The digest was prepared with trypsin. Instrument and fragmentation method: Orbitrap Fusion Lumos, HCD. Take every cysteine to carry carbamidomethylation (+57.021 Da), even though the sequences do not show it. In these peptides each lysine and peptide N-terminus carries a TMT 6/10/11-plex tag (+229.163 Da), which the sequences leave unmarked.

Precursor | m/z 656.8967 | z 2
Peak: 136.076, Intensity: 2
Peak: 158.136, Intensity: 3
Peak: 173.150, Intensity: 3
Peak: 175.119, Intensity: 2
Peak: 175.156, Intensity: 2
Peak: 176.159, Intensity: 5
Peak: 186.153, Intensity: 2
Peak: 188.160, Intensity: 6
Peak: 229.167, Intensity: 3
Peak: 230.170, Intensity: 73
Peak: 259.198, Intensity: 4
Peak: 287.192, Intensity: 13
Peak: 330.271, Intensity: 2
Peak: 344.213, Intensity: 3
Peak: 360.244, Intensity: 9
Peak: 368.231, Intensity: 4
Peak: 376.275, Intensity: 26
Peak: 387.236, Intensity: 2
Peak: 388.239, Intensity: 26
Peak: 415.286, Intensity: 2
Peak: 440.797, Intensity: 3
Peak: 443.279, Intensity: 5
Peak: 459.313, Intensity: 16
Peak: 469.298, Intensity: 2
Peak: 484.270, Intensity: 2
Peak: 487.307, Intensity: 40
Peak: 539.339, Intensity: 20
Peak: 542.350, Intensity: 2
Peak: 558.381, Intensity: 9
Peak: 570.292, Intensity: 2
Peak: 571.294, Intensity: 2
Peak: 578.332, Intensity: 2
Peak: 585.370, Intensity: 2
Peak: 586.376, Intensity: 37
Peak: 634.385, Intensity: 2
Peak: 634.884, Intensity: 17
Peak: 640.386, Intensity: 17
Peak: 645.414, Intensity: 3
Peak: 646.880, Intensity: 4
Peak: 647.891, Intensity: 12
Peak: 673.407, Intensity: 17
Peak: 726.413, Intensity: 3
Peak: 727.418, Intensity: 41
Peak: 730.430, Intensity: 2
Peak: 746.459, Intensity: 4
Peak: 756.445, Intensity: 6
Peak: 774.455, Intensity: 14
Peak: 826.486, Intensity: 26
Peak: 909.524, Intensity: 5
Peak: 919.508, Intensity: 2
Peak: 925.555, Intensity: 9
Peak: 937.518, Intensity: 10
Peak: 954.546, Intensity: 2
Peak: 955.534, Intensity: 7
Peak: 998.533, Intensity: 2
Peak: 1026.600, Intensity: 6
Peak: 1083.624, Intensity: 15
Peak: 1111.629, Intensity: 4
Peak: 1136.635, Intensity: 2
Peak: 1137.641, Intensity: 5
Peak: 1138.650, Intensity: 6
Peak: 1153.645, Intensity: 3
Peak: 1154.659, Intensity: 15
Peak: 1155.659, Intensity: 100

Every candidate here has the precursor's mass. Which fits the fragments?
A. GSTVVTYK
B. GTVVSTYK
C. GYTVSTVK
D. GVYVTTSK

Candidate B: GTVVSTYK. b and y ions matched in the spectrum: 8 for A, 14 for B, 4 for C and 4 for D.

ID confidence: 99%
Fragment assignments: imm Y (136.076) | whole tag (230.170) | a1 (259.198) | b1 (287.192) | a2 (360.244) | y1 (376.275) | b2 (388.239) | a3 (459.313) | b3-H2O (469.298) | b3 (487.307) | y2 (539.339) | a4 (558.381) | b4 (586.376) | y3 (640.386) | a5 (645.414) | precursor-H2O++ (647.891) | b5 (673.407) | y4 (727.418) | a6 (746.459) | b6-H2O (756.445) | b6 (774.455) | y5 (826.486) | a7 (909.524) | b7-H2O (919.508) | y6 (925.555) | b7 (937.518) | y7 (1026.600)